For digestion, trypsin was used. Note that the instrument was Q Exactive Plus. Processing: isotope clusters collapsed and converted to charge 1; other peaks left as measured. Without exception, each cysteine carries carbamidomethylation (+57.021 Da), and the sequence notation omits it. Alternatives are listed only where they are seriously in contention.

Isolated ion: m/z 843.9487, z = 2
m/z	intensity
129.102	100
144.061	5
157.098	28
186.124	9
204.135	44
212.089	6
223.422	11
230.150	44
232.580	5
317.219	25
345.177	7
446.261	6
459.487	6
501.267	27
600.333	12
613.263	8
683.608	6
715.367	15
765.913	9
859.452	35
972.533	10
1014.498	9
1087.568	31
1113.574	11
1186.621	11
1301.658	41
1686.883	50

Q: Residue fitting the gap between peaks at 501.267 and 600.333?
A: Peak-to-peak difference 99.066; matches valine (V), residue mass 99.068.

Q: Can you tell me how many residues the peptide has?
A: Length: 16 residues.

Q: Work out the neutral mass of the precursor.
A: The neutral mass is 1685.883 Da, from (m/z − 1.00728) × 2.

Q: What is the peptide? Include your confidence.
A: GVTKDVDLGEVQEIGK (very high, 99%)

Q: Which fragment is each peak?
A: a2 = 129.102; b2 = 157.098; y2-H2O = 186.124; y2 = 204.135; a3 = 230.150; y3 = 317.219; internal TKD = 345.177; y4 = 446.261; b5 = 501.267; b6 = 600.333; b7 = 715.367; y14++ = 765.913; y8 = 859.452; y9 = 972.533; b10 = 1014.498; y10 = 1087.568; b11 = 1113.574; y11 = 1186.621; y12 = 1301.658; precursor = 1686.883

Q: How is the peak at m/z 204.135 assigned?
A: The peak at m/z 204.135 is assigned to y2, which represents the last 2 residues (GK), charge 1+.

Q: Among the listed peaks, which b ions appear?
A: b2, b5, b6, b7, b10 and b11.

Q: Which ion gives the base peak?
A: At m/z 129.102: a2, corresponding to the first 2 residues (GV), charge 1+, minus CO.